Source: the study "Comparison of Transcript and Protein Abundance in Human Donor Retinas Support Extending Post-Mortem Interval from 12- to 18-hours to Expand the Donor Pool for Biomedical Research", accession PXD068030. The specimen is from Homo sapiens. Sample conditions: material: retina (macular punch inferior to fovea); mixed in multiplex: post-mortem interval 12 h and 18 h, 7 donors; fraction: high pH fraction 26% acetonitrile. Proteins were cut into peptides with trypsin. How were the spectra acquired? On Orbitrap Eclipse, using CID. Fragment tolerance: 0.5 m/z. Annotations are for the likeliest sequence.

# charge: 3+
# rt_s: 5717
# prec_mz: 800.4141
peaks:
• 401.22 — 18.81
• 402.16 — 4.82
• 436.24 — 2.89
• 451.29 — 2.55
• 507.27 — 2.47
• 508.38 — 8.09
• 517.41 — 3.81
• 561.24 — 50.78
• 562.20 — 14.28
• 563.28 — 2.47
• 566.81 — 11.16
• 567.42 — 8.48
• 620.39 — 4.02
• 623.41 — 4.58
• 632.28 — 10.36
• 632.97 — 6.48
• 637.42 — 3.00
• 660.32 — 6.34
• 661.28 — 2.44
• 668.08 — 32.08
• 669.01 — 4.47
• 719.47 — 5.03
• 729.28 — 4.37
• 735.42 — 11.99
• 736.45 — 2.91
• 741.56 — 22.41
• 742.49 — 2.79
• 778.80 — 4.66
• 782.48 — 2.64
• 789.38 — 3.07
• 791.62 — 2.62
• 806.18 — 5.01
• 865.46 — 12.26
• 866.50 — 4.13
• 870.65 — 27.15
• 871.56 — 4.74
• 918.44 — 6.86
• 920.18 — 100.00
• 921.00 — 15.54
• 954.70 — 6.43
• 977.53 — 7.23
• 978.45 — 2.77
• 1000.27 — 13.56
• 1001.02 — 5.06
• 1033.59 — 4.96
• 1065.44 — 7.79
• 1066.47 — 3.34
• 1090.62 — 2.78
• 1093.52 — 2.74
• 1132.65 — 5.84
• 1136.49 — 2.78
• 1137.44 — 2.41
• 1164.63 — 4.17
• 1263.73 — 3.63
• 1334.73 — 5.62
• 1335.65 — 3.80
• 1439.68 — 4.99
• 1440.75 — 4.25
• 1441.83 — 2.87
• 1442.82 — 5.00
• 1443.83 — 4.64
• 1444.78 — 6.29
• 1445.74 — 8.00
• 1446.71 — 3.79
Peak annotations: 401.22 = y3 +PER, 561.24 = y4 +C[Carbamidomethyl], 660.32 = y5 +V, 789.38 = y6 +E, 918.44 = y7 +E, 1065.44 = y8 +F, 1136.49 = y9 +A, 507.27 = b2 +[TMTpro]-TT, 620.39 = b3 +L, 719.47 = b4 +V, 1033.59 = b8, 1132.65 = b9 +V, 566.81 = b9++, 1263.73 = b10 +M, 632.28 = b10++, 1334.73 = b11 +A, 668.08 = b11++, 741.56 = b12++ +F, 870.65 = b14++ +EE, 920.18 = b15++ +V, 1000.27 = b16++ +C[Carbamidomethyl], 402.16 = y3 isotope, 562.20 = y4 isotope, 661.28 = y5 isotope, 1066.47 = y8 isotope, 1137.44 = y9 isotope, 1335.65 = b11 isotope
Sequence: [TMTpro]-TTLVAGSVVMAFEEVC[Carbamidomethyl]PER
Estimated confidence: 99%
Modifications: a TMTpro tag on the N-terminus and carbamidomethylation on C16; Mass error: +0.3 ppm; Matched intensity: 66%; Cleavages seen: 12 of 18; Protein match: AP-3 complex subunit beta-2 (AP3B2, Q13367); Protein positions: 195-213; Species: Homo sapiens